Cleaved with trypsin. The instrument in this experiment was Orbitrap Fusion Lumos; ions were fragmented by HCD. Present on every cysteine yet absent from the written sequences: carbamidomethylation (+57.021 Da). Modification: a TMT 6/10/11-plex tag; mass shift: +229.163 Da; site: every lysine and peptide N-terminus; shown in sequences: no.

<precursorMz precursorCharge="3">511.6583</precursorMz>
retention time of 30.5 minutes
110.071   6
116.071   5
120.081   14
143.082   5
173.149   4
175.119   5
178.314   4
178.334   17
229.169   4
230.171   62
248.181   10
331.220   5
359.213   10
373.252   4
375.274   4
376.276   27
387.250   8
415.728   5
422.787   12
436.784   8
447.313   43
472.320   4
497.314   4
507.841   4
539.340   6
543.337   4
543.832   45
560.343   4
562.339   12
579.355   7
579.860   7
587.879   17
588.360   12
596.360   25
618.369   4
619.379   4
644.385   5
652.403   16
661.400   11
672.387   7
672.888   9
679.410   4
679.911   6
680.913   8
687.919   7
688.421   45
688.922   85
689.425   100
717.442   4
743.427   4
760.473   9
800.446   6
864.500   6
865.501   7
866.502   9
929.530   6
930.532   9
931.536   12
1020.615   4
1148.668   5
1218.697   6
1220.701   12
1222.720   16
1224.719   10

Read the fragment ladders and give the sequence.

Converting the precursor at m/z 511.6583 (3+) to neutral mass gives 1531.953 Da.

The y series is read from the C-terminus and starts from water plus a proton (19.018):
y1 376.276: +357.258 = K(+229.16)
y2 447.313: +71.037 = A
y3 562.339: +115.026 = D
y5 760.473: +198.134 = a mass that would fit V + V
Delta mass, final y ion to intact peptide (MH+): 772.49 = a mass that would fit K(+229.16) + W, after taking off the terminal +229.16

What the steps support is [772.49 Da][198.134 Da]DAK; they leave the rest open.

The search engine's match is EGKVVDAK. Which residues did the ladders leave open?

772.49 Da is [TMT6plex]-EGK[TMT6plex], whose residues add up to 772.485.
198.134 Da is VV, whose residues add up to 198.137.
Whole peptide: calculated 1531.954 Da, measured 1531.953.

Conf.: very strong, 99%
Explained peaks: intact tag 230.17 | a1 331.22 | b1 359.21 | y6+++ 373.25 | y1 376.28 | b3++ 387.25 | b4++ 436.78 | y2 447.31 | b6++ 543.83 | y3 562.34 | b7++ 579.36 | b7++ isotope 579.86 | y7++ 587.88 | y4-NH3 644.39 | y5 760.47